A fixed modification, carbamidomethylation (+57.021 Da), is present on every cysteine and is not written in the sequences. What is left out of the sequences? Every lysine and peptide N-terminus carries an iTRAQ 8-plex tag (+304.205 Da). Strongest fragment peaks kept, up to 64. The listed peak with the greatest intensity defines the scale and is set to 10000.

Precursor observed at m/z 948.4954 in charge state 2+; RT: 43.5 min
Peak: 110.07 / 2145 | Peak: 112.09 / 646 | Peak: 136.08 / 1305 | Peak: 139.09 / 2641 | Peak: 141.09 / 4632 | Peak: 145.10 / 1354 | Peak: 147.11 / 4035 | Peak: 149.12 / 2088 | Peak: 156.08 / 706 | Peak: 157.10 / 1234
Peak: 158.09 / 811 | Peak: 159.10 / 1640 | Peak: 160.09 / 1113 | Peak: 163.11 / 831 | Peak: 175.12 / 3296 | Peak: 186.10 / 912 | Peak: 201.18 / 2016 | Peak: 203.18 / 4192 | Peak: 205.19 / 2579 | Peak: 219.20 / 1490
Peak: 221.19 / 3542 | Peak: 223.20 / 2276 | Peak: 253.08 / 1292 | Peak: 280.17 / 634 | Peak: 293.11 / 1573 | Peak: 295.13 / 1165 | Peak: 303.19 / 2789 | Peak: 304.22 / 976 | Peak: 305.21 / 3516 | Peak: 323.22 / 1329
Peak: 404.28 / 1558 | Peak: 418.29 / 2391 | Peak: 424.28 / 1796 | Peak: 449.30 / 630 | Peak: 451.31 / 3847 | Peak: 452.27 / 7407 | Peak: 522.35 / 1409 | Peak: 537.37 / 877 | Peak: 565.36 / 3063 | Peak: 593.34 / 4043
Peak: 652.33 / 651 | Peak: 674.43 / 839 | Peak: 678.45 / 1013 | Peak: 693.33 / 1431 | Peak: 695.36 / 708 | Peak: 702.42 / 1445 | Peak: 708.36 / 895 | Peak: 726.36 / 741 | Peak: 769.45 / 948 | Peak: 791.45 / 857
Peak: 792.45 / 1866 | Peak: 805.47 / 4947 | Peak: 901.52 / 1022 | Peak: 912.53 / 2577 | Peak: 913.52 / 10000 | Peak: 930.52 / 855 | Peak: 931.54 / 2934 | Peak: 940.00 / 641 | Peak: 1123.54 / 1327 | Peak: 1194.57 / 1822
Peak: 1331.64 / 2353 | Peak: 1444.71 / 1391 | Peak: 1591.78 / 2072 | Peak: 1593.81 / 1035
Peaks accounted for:
452.27 b1
593.34 y5
175.12 y1
565.36 b2
1331.64 y12
110.07 imm. H
1194.57 y11
424.28 a1
702.42 b3
1444.71 y13
1123.54 y10
708.36 y6
537.37 a2
674.43 a3
158.09 y1-NH3
652.33 b9 2+
112.09 imm. R-NH3
What it could be:
* FIHAANTEDFLTGR | near certain, 99%
Formula: C78[13C]7H130N23[15N]O25; Precursor error: -4.3 ppm; Explained intensity: 27%; Bonds covered: 7 of 13; Taxon: Penaeus vannamei; Precursor neutral mass: 1894.976 Da; Order not shown by the fragments: A5-E8, F10-G13

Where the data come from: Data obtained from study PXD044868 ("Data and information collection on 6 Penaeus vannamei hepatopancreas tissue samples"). Origin (species): Penaeus vannamei. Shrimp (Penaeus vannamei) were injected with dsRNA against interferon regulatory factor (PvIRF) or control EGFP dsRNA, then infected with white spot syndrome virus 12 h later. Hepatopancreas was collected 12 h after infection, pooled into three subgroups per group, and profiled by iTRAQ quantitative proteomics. Recorded for this sample: material: hepatopancreas; treatment: white spot syndrome virus infection; time: 12 h post infection. The sample was digested using trypsin. Measured on Q Exactive HF.